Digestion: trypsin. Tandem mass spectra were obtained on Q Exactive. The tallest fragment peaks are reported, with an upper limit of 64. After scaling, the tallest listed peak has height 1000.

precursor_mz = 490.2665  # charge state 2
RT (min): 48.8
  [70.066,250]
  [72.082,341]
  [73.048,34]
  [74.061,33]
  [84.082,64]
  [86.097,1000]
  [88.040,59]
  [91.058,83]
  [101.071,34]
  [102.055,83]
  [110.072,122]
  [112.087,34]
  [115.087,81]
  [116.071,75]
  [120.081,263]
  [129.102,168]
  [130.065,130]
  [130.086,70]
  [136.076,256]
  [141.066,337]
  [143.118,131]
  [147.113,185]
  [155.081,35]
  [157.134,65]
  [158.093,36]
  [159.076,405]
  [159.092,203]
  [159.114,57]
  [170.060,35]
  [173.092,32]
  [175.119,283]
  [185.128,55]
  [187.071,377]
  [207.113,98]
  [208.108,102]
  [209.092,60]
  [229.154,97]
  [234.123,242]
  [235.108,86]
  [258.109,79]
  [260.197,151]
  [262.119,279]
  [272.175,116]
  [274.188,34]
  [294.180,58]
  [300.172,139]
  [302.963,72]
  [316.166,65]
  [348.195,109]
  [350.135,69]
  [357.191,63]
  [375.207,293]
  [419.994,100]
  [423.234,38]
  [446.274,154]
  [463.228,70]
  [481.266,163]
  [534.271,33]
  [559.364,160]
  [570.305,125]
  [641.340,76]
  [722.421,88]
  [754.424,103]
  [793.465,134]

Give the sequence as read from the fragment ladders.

The uncharged mass of the precursor at m/z 490.2665 (2+) is 978.518 Da.

y series read C-terminus first; origin at water plus a proton (19.018):
y1 147.113: +128.095 = K
y2 260.197: +113.084 = L/I
y3 446.274: +186.077 = W
y4 559.364: +113.090 = L/I
y5 722.421: +163.057 = Y
y6 793.465: +71.044 = A
Step from the final y ion to the whole peptide (MH+): 186.06 = possibly W, or A + D, or E + G (order not shown)

Reading from the N-terminal end, the b series starts at a proton (1.007):
b 187.071: +186.064 = possibly W, or A + D, or E + G (order not shown)
b 258.109: +71.038 = A

These singly charged ions give only part of the sequence: {186.064}AYLWLK. I and L are not distinguished.

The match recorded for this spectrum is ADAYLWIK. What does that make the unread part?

AD accounts for the 186.064 gap (calc. 186.064).
Whole peptide: calculated 978.517 Da, measured 978.518.

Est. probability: 0.99
Labelled peaks: {"84.082": "K-NH3 immonium", "86.097": "L/I immonium", "88.040": "D immonium", "129.102": "y1-H2O", "130.086": "y1-NH3", "136.076": "Y immonium", "147.113": "y1", "159.076": "a2", "159.092": "W immonium", "187.071": "b2", "258.109": "b3", "260.197": "y2", "348.195": "internal AYL", "350.135": "internal DAY", "446.274": "y3", "481.266": "parent-H2O 2+", "534.271": "internal AYLW", "559.364": "y4", "722.421": "y5", "793.465": "y6"}